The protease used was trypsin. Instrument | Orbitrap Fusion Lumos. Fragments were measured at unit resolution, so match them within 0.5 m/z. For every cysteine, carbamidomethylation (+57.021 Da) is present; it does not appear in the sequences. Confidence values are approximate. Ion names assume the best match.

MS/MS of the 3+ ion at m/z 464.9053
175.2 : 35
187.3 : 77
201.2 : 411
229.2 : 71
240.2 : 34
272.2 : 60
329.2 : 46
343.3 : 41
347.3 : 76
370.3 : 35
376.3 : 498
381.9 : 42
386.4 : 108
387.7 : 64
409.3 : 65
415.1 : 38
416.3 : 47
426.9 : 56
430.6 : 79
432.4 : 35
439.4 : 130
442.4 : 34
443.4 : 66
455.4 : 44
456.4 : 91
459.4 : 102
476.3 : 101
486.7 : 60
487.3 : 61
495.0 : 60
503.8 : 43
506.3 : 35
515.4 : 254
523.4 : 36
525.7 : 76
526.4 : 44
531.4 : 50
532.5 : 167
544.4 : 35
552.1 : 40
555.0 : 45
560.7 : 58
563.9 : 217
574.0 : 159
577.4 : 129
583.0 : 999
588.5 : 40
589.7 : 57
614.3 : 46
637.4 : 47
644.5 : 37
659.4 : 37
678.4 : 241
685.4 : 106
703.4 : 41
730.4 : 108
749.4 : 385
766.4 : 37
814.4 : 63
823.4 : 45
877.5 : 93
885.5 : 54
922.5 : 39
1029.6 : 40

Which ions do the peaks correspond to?
175.2 is y1 +R | 347.3 is y3 +AT | 476.3 is y4 +E | 577.4 is y5 +T | 678.4 is y6 +T | 749.4 is y7 +A | 877.5 is y8 +K | 439.4 is y8++ | 532.5 is y10++ +GE | 583.0 is y11++ +T | 229.2 is b2 +DI | 644.5 is b6 | 329.2 is y3-H2O | 574.0 is y11-H2O++ | 1029.6 is b10-NH3 | 201.2 is a2

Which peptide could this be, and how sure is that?
DITGEKATTEATR
Conf.: very high

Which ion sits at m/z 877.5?
m/z 877.5 represents y8, namely the last 8 residues (KATTEATR), charge 1+.

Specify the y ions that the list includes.
y1, y3, y4, y5, y6, y7, y8, y10 and y11.

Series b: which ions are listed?
b2 and b6.